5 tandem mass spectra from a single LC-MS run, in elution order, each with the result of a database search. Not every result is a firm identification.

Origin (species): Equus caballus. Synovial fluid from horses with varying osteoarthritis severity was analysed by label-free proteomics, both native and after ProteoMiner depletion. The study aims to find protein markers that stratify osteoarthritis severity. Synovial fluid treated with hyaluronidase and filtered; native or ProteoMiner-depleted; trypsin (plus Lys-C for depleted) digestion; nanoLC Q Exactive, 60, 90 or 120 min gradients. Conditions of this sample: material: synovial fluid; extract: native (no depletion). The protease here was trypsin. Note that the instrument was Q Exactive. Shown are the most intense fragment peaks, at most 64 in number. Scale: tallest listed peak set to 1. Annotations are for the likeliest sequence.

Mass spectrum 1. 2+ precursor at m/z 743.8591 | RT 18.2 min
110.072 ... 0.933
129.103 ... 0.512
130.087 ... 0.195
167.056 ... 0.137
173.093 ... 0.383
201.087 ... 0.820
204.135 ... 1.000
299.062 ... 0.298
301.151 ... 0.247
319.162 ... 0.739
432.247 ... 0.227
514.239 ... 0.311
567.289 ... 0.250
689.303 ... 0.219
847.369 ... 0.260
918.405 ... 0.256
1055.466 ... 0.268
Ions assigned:
204.135  y2+
319.162  y3+
432.247  y4+
201.087  b2+
847.369  b8+
918.405  b9+
1055.466  b10+
129.103  y1-H2O+
130.087  y1-NH3+
301.151  y3-H2O+
173.093  a2+
110.072  imm H
Proposed peptide: AELSGHHDAHLN[Deamidated]GK
Confidence: 75%
Precursor neutral mass: 1485.704 Da

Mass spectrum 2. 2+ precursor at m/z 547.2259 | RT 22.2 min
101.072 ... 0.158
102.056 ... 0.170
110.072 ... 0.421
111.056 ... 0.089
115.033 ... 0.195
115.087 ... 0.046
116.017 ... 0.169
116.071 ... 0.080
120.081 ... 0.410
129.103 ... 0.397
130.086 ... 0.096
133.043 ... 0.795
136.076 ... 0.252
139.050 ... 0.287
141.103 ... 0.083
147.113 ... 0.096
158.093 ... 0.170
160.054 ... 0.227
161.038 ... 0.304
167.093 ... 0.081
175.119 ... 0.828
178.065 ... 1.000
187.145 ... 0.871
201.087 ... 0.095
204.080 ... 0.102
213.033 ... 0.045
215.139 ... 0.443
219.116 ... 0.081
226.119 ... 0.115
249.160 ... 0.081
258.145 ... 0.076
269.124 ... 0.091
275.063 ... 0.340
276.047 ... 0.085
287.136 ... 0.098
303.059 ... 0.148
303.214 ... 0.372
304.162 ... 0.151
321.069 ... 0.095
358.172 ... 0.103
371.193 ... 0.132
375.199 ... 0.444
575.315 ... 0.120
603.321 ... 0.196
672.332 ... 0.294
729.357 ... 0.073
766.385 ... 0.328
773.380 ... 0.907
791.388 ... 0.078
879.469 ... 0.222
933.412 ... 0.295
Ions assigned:
175.119  y1+
304.162  y2+
375.199  y3+
575.315  y5+
672.332  y6+
773.380  y7+
933.412  y8+
321.069  b2+
158.093  y1-NH3+
287.136  y2-NH3+
358.172  y3-NH3+
303.059  b2-H2O+
133.043  a1+
102.056  imm E
Proposed peptide: C[Carbamidomethyl]C[Carbamidomethyl]TD[Dehydrated]SLAER
Confidence: 85%
Monoisotopic mass: 1092.4328 Da
Precursor neutral mass: 1092.437 Da

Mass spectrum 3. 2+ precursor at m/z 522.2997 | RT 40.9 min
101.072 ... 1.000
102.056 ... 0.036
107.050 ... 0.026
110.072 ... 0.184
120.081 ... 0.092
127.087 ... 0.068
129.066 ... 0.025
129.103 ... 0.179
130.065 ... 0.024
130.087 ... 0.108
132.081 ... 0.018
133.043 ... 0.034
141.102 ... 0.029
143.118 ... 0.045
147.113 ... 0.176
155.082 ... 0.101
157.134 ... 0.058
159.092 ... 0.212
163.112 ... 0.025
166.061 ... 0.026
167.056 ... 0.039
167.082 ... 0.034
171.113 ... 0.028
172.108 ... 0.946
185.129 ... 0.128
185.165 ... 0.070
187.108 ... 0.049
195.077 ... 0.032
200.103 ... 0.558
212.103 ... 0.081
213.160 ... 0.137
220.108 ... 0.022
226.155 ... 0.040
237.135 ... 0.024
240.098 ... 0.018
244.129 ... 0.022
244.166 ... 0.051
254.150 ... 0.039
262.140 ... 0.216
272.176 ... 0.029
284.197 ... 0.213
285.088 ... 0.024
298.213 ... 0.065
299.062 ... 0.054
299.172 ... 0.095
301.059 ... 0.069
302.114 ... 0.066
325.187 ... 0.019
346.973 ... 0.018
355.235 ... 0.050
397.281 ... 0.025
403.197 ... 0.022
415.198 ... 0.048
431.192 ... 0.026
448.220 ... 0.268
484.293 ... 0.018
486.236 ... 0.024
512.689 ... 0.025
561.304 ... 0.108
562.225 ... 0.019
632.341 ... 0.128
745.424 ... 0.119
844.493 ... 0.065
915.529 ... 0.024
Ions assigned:
147.113  y1+
262.140  y2+
448.220  y3+
561.304  y4+
632.341  y5+
745.424  y6+
844.493  y7+
915.529  y8+
129.066  b1+
200.103  b2+
299.172  b3+
129.103  y1-H2O+
130.087  y1-NH3+
244.129  y2-H2O+
431.192  y3-NH3+
101.072  a1+
172.108  a2+
143.118  internal AV-CO
157.134  internal LA-CO
171.113  internal AV
185.129  internal LA
185.165  internal VL-CO
213.160  internal VL
284.197  internal AVL
298.213  internal LAL
302.114  internal WD
355.235  internal AVLA
397.281  internal VLAL
415.198  internal LWD
484.293  internal LALW
486.236  internal ALWD
159.092  imm W
Proposed peptide: [Carbamidomethyl]-AAVLALWDK
Confidence: 85%
Monoisotopic mass: 1042.5811 Da
Precursor neutral mass: 1042.585 Da

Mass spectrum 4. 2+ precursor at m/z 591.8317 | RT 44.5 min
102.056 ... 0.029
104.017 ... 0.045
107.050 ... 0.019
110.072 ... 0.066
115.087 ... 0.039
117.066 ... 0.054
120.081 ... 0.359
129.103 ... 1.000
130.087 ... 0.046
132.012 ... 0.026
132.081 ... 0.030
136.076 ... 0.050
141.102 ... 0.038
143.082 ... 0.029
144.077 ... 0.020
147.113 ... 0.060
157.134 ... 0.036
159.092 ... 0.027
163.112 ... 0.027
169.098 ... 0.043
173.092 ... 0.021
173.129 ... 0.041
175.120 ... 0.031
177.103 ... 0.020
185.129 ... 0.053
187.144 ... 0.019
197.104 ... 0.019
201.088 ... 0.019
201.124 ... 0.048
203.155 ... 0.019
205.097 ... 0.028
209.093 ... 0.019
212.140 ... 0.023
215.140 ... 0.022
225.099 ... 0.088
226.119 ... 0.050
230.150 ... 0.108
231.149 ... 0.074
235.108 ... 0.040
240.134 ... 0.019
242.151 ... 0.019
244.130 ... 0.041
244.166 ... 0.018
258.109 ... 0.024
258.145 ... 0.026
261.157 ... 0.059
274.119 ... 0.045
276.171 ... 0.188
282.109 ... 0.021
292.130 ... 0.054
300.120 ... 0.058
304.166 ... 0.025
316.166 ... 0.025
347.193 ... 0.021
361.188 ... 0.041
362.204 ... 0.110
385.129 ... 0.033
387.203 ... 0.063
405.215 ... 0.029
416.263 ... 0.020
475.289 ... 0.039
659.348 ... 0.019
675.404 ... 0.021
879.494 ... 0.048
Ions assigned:
147.113  y1+
261.157  y2+
362.204  y3+
475.289  y4+
675.404  y6+
879.494  y8+
304.166  b2+
361.188  b3+
130.087  y1-NH3+
244.130  y2-NH3+
129.103  a1+
276.171  a2+
173.129  internal SL-CO
177.103  internal FG-CO
187.144  internal IT-CO
201.124  internal SL
205.097  internal FG
215.140  internal IT
235.108  internal FS
274.119  internal GFS-H2O
292.130  internal GFS
405.215  internal GFSL
120.081  imm F
Proposed peptide: [Carbamidomethyl]-VFGFSLITNK
Confidence: 75%
Precursor neutral mass: 1181.649 Da

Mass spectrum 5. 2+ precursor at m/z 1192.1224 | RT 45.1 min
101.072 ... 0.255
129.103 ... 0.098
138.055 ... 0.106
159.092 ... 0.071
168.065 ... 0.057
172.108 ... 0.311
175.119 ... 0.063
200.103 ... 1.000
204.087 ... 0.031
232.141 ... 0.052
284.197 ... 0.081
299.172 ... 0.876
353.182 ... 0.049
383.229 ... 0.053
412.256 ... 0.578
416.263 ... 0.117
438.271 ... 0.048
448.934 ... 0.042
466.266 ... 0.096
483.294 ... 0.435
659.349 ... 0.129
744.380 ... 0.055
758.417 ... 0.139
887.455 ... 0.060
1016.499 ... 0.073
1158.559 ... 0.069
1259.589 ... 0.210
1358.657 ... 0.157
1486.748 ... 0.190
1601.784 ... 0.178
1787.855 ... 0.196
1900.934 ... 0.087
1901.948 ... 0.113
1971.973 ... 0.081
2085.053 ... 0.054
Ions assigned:
175.119  y1+
232.141  y2+
416.263  y4+
659.349  y7+
758.417  y8+
887.455  y9+
1016.499  y10+
1259.589  y12+
1358.657  y13+
1486.748  y14+
1601.784  y15+
1787.855  y16+
1900.934  y17+
1971.973  y18+
2085.053  y19+
200.103  b2+
299.172  b3+
412.256  b4+
483.294  b5+
101.072  a1+
172.108  a2+
284.197  internal AVL
159.092  imm W
1901.948  y17+ 13C
Proposed peptide: [Carbamidomethyl]-AAVLALWDKVNEEEVGGEALGR
Confidence: 75%
Precursor neutral mass: 2382.230 Da